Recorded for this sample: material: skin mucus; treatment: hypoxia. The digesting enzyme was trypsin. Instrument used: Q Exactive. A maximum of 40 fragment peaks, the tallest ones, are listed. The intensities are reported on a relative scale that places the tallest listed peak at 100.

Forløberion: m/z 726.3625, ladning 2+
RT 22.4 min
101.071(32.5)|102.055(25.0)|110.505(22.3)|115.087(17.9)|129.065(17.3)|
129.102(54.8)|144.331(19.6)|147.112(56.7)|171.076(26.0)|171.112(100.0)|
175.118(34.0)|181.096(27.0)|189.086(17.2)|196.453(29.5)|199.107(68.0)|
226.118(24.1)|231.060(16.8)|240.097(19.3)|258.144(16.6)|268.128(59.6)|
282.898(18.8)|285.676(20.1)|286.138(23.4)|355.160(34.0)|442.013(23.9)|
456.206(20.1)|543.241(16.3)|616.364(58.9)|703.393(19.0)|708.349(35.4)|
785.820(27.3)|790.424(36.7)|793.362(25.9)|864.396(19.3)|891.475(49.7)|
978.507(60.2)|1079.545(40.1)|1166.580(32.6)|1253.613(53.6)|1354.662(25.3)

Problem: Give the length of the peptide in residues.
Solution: Peptide length = 15 residues.

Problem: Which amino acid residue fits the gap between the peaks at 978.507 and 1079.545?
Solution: With a residue mass of 101.048, threonine (T) matches the gap of 101.038.

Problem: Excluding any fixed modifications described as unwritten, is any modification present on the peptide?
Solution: No, none.

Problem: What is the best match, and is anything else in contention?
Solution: PTSSTSTSSPSTALK - 99%

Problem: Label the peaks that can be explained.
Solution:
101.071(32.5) ?|102.055(25.0) ?|110.505(22.3) ?|115.087(17.9) ?|129.065(17.3) ?|
129.102(54.8) y1-H2O|144.331(19.6) ?|147.112(56.7) y1|171.076(26.0) int TS-H2O|171.112(100.0) a2|
175.118(34.0) ?|181.096(27.0) b2-H2O|189.086(17.2) int TS|196.453(29.5) ?|199.107(68.0) b2|
226.118(24.1) ?|231.060(16.8) ?|240.097(19.3) ?|258.144(16.6) a3|268.128(59.6) b3-H2O|
282.898(18.8) ?|285.676(20.1) ?|286.138(23.4) b3|355.160(34.0) b4-H2O|442.013(23.9) ?|
456.206(20.1) b5-H2O|543.241(16.3) b6-H2O|616.364(58.9) y6|703.393(19.0) y7|708.349(35.4) ?|
785.820(27.3) ?|790.424(36.7) y8|793.362(25.9) ?|864.396(19.3) ?|891.475(49.7) y9|
978.507(60.2) y10|1079.545(40.1) y11|1166.580(32.6) y12|1253.613(53.6) y13|1354.662(25.3) y14

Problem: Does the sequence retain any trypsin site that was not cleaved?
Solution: No missed sites.

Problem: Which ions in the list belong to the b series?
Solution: b2 and b3.

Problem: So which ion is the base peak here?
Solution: The ion at m/z 171.112 is a2, corresponding to the first 2 residues (PT), charge 1+, minus CO.